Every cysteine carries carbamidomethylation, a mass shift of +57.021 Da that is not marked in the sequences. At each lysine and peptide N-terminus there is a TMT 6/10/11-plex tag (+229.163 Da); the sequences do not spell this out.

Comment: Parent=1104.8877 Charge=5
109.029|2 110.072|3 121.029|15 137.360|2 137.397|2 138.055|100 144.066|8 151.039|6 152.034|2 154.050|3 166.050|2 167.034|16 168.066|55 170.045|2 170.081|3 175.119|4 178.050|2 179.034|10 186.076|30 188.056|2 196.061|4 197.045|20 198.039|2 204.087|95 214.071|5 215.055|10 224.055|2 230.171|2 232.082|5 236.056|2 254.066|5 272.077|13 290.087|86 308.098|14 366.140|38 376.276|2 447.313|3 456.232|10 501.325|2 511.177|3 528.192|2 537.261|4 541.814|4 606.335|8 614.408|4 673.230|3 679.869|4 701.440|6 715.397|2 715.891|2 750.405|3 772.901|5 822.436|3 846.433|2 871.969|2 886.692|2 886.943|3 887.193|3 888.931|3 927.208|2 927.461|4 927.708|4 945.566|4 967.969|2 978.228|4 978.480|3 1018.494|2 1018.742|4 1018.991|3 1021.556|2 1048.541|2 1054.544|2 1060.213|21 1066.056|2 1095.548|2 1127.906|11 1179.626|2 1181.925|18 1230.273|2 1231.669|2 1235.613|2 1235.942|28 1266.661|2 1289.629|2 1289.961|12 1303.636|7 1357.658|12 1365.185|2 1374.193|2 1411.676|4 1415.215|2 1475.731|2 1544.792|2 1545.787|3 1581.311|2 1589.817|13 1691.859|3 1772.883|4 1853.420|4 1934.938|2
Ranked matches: unidentified
Measured neutral mass: 5519.402 Da

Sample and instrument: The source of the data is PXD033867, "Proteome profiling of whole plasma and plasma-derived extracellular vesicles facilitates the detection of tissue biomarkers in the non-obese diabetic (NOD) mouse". In terms of species, the sample is from Mus musculus. Plasma from pre-diabetic NOD mice (a type 1 diabetes model) was profiled as whole depleted plasma and as plasma-derived extracellular vesicle fractions. The aim was to test whether parallel analysis increases proteome depth and helps find tissue-enriched proteins. Recorded for this sample: strain: NOD; fraction: HiRIEF fraction 02. Digest: trypsin. Setup: Q Exactive HF, HCD.